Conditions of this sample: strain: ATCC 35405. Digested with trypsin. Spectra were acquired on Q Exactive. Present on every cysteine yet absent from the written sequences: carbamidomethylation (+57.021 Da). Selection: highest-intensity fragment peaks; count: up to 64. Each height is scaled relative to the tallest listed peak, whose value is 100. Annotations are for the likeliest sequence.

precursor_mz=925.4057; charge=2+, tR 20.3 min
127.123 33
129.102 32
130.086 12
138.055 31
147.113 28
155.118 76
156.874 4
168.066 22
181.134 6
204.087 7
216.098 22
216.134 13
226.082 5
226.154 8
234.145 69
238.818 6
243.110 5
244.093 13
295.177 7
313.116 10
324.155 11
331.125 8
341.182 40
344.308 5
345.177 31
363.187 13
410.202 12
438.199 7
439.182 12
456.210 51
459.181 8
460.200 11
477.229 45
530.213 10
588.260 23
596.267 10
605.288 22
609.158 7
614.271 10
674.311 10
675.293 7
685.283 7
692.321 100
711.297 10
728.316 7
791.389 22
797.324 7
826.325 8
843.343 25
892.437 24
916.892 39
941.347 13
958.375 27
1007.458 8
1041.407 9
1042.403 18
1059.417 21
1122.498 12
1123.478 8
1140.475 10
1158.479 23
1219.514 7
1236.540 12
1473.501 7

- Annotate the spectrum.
  147.11 [y1], 234.15 [y2], 363.19 [y3], 477.23 [y4], 605.29 [y5], 692.32 [y6], 791.39 [y7], 892.44 [y8], 1007.46 [y9], 1122.50 [y10], 1236.54 [y11], 155.12 [b1], 226.15 [b2], 341.18 [b3], 456.21 [b4], 614.27 [b6], 728.32 [b7], 843.34 [b8], 958.38 [b9], 1059.42 [b10], 530.21 [b10^2], 1158.48 [b11], 129.10 [y1-18], 130.09 [y1-17], 216.13 [y2-18], 345.18 [y3-18], 460.20 [y4-17], 588.26 [y5-17], 674.31 [y6-18], 675.29 [y6-17], 1219.51 [y11-17], 324.16 [b3-17], 438.20 [b4-18], 439.18 [b4-17], 596.27 [b6-18], 711.30 [b7-17], 826.33 [b8-17], 941.35 [b9-17], 1041.41 [b10-18], 1042.40 [b10-17], 1140.48 [b11-18], 127.12 [a1], 916.89 [parent-17^2], 216.10 [int SQ], 226.08 [int NE-18], 243.11 [int QN], 244.09 [int NE], 313.12 [int NES-18], 331.13 [int NES], 459.18 [int SQNE]

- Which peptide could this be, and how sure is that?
  [Delta:H(2)C(2)]-KADDSANDDTVSQNESK
Reliability: 0.90
Competing matches: nothing close

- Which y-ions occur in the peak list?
  y1, y2, y3, y4, y5, y6, y7, y8, y9, y10 and y11.

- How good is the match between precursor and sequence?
  By calculation the m/z is 925.4059, which means an error of -0.3 ppm.

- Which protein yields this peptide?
  Sec translocon accessory complex subunit YajC (yajC, Q73PW3), residues 121 to 137.